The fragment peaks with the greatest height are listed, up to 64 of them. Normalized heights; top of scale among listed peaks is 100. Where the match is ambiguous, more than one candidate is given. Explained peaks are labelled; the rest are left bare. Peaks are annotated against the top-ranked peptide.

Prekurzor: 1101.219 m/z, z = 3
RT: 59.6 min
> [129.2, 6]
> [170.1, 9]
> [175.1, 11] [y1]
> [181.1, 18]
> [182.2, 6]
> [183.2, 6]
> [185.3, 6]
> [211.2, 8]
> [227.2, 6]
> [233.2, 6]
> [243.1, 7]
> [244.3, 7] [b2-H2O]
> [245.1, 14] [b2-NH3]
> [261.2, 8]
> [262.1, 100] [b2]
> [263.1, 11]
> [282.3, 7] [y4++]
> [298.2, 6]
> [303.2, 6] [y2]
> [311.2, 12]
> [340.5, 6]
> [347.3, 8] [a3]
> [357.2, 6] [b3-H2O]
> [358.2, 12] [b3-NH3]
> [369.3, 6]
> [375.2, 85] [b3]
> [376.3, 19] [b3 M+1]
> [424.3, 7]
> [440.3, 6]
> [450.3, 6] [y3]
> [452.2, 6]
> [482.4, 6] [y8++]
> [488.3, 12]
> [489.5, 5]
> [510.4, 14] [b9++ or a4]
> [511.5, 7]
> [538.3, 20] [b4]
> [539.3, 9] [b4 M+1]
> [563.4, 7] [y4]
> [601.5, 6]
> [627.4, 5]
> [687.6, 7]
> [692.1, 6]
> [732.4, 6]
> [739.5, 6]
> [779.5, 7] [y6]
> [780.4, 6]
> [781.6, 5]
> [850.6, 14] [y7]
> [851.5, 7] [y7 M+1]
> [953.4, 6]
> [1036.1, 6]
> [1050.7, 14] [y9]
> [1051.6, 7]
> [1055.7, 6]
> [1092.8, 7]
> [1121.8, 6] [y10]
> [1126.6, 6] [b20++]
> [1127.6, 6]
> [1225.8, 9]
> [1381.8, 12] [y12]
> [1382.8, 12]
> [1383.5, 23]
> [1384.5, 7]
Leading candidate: NM(ox)LYPLALSYLC(cam)HAVSAPYASLASELFQR
Est. probability: 0.99
Molecular formula: C150H229N37O43S2; Matched intensity: 57%; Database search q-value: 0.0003; Neutral mass: 3300.635 Da; Order taken from the database: N1-M2, P5-A17, P18-Y19, S24-E25

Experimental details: Experimental condition: run type: standard; material: synthetic tryptic peptide pool. Measured on Orbitrap Fusion ETD (HCD). MS2 resolution: low (0.5 m/z tolerance). Material: synthetic peptides.